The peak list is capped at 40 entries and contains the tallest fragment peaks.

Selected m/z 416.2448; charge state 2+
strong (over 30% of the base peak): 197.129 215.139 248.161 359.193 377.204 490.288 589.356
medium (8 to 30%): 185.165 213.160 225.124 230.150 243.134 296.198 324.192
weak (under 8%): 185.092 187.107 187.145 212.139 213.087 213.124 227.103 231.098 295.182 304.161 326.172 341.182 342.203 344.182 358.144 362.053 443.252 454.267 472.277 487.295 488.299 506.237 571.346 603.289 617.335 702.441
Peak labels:
- 185.165: internal-LV-CO
- 213.087: internal-ET-H2O
- 213.160: internal-LV
- 215.139: a2
- 225.124: b2-H2O
- 230.150: y2-H2O
- 231.098: internal-ET
- 243.134: b2
- 248.161: y2
- 295.182: y5²⁺
- 324.192: b3-H2O
- 326.172: internal-LET-H2O
- 342.203: b3
- 344.182: internal-LET
- 359.193: y3-H2O
- 377.204: y3
- 443.252: internal-VLET
- 472.277: y4-H2O
- 490.288: y4
- 571.346: y5-H2O
- 589.356: y5
- 702.441: y6
Top candidate: ELVLETK (99%)
Modifications: none
Formula: C37H66N8O13
Theoretical neutral mass: 830.4749 Da
Precursor error: +0.1 ppm
Intensity explained: 83%
Bonds covered: 5 of 6
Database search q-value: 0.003
Protein: Nucleoporin NIC96 (NIC96, P34077)
Measured neutral mass: 830.475 Da

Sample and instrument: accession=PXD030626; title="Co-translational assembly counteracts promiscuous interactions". The sample was sourced from Saccharomyces cerevisiae. Experimental condition: material: affinity pull-down eluate. Digestion of the proteins employed trypsin. MS/MS acquired on Orbitrap Fusion Lumos. Where isotope peaks gave a fragment's charge, it was converted to its singly charged m/z.